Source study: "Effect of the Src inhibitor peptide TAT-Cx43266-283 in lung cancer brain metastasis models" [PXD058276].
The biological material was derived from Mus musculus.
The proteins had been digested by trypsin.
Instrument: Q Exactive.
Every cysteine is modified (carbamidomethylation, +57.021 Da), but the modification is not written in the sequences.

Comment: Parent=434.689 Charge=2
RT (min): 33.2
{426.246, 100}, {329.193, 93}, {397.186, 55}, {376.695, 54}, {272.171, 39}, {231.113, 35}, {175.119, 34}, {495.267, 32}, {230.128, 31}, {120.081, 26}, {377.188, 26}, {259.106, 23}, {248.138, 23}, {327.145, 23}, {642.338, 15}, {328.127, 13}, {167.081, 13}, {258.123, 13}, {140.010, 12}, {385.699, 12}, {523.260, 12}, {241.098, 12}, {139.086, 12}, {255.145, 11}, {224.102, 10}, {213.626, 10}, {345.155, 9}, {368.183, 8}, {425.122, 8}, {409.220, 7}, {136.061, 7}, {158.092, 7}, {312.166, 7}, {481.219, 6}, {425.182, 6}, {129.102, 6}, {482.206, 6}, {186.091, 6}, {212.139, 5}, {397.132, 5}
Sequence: QFS[+79.9663]PGPR
Confidence in the match: 99%
Alternatives: n/a
Modifications: phosphorylation on S3; Source protein: Neurobeachin (Nbea, Q9EPN1); Protein positions: 1309-1315
Peak annotations:
175.119,y1
272.171,y2
329.193,y3
426.246,y4
213.626,y4²⁺
158.092,y1-NH3
255.145,y2-NH3
312.166,y3-NH3
409.220,y4-NH3
495.267,y5-H3PO4
642.338,y6-H3PO4
258.123,b2-H2O
259.106,b2-NH3
345.155,b3-H3PO4
425.122,b3-H2O
248.138,a2
385.699,precursor-H3PO4²⁺
120.081,F immonium